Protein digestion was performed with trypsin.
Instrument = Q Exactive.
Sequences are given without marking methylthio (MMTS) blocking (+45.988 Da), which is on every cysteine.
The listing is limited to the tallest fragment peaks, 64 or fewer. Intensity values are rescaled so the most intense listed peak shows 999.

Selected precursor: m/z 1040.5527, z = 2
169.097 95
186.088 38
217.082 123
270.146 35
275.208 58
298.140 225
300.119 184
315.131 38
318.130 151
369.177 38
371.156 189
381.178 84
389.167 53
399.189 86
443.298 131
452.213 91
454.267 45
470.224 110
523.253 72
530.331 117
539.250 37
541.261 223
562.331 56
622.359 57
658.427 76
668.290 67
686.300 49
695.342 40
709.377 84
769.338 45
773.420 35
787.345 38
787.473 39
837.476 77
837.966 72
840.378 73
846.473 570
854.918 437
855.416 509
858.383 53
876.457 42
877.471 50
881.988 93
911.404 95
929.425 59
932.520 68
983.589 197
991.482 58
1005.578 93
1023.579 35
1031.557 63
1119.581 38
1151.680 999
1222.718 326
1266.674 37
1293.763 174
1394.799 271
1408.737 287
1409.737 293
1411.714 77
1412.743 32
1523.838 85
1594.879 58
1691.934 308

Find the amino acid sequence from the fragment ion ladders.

The precursor sits at m/z 1040.5527 with charge 2+, so the neutral mass is 2079.091 Da.

y-ion ladder, read starting at the C-terminus, from H2O plus a proton (19.018):
y2 275.208: +256.190 = tentatively K + K
y4 443.298: +168.090 = a gap that could be A + P
y5 530.331: +87.033 = S
y6 658.427: +128.096 = K
y7 787.473: +129.046 = E
y9 983.589: +196.116 = a gap that could be P + V
y11 1151.680: +168.091 = a gap that could be A + P
y12 1222.718: +71.038 = A
y13 1293.763: +71.045 = A
y14 1394.799: +101.036 = T
y15 1523.838: +129.039 = E
y16 1594.879: +71.041 = A
y17 1691.934: +97.055 = P
From the final y ion to the full peptide (MH+): 388.16 = an unresolved gap

b series, reading in from the N-terminus, initial value a proton (1.007):
b2 217.082: +216.075 = a gap that could be D + T, or E + S
b3 318.130: +101.048 = T
b4 389.167: +71.037 = A
b? 686.300: +297.133 = an unresolved gap
b? 787.345: +101.045 = T
b? 858.383: +71.038 = A
b? 929.425: +71.042 = A

Sequence with mass gaps: [216.075 Da]TAPAETAA[168.091 Da][196.116 Da]EKS[168.090 Da][256.190 Da].

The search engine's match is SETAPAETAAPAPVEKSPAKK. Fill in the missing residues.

216.075: SE, 216.075 by calculation
168.091: PA, 168.090 by calculation
196.116: PV, 196.121 by calculation
168.090: PA, 168.090 by calculation
256.190: KK, 256.190 by calculation
Calculated mass 2079.085 Da; observed 2079.091 Da.

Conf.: 99%
Peaks accounted for: 169.097 [int(AP)], 217.082 [b2+], 270.146 [int(TAP)], 275.208 [y2+], 298.140 [int(PAE)], 300.119 [b3-H2O+], 318.130 [b3+], 369.177 [int(APAE)], 371.156 [b4-H2O+], 389.167 [b4+], 399.189 [int(ETAP)], 443.298 [y4+], 454.267 [int(PVEK)], 470.224 [int(PAETA)], 530.331 [y5+], 539.250 [b6-H2O+], 541.261 [int(PAETAA)], 622.359 [int(PAPVEK)], 658.427 [y6+], 668.290 [b7-H2O+], 686.300 [b7+], 769.338 [b8-H2O+], 787.345 [b8+], 787.473 [y7+], 837.966 [y17-NH3++], 840.378 [b9-H2O+], 846.473 [y17++], 858.383 [b9+], 881.988 [y18++], 911.404 [b10-H2O+], 929.425 [b10+], 932.520 [y19++], 983.589 [y9+], 1151.680 [y11+], 1222.718 [y12+], 1293.763 [y13+], 1394.799 [y14+], 1523.838 [y15+], 1594.879 [y16+], 1691.934 [y17+]